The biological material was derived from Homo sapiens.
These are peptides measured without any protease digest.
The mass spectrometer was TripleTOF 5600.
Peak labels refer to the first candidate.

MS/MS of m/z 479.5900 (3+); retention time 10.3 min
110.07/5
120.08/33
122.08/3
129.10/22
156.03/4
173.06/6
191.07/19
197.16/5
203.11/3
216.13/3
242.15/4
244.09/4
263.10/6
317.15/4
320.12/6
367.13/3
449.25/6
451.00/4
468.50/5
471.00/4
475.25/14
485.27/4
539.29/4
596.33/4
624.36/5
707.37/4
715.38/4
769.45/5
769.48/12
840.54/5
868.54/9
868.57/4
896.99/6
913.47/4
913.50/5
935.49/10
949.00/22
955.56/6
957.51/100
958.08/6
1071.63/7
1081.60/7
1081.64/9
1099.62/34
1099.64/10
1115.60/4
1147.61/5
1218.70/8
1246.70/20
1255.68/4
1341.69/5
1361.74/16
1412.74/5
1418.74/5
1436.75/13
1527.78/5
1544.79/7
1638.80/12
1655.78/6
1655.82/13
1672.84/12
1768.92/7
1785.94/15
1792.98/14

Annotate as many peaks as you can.
191.07 y_2 +DG, 216.13 b_2 +SK, 769.48 b_8, 868.54 b_9 +V, 955.56 b_10 +S, 1099.62 b_12 +SG, 1246.70 b_13 +F, 1361.74 b_14 +D, 173.06 y_2-H2O, 320.12 y_3-H2O, 1081.60 b_12-H2O, 840.54 a_9, 1071.63 a_12, 1218.70 a_13, 1436.75 p, 242.15 internal AAV, 120.08 imm F

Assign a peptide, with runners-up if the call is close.
SKLARAAAVSSGFDG
ID confidence: 0.99

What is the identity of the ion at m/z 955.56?
At m/z 955.56: b_10, corresponding to the first 10 residues (SKLARAAAVS), charge 1+.

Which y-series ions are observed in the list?
y2.

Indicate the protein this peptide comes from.
Agrin (AGRN, O00468), residues 1776 to 1790.

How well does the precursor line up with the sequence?
Using the theoretical m/z of 479.5879, one obtains an error of +4.3 ppm.